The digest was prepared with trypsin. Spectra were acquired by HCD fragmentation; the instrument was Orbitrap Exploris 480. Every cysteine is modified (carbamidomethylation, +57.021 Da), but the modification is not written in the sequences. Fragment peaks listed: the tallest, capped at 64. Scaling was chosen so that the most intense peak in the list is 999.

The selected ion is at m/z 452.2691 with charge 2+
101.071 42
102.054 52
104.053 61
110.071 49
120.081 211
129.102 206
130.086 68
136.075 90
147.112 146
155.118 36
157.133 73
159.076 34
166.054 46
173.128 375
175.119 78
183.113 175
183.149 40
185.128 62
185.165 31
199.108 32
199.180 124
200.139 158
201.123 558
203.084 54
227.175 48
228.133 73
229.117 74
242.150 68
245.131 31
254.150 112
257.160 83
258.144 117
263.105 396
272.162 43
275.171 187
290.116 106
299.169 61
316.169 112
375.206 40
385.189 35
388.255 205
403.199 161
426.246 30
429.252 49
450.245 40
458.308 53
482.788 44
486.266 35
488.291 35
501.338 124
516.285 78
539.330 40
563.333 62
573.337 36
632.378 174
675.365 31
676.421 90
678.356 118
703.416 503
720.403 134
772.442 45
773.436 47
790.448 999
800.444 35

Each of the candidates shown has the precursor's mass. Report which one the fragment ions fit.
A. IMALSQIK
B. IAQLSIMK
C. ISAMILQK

Candidate C: ISAMILQK. Count the b and y ions that match: 7 for A, 3 for B and 11 for C.

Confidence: 99%
Fragment annotation:
y1+: 147.112
y2+: 275.171
y3+: 388.255
y4+: 501.338
y5+: 632.378
y6+: 703.416
y7+: 790.448
b2+: 201.123
b3+: 272.162
b4+: 403.199
b5+: 516.285
y1-H2O+: 129.102
y1-NH3+: 130.086
y2-H2O+: 257.160
y2-NH3+: 258.144
y7-H2O+: 772.442
b2-H2O+: 183.113
b3-H2O+: 254.150
b4-H2O+: 385.189
a2+: 173.128
a4+: 375.206
a5+: 488.291
int SA: 159.076
int IL-CO: 199.180
int AM: 203.084
int IL: 227.175
int LQ: 242.150
int MI: 245.131
int SAM: 290.116
int AMI: 316.169
int AMIL: 429.252
immonium Q: 101.071
immonium M: 104.053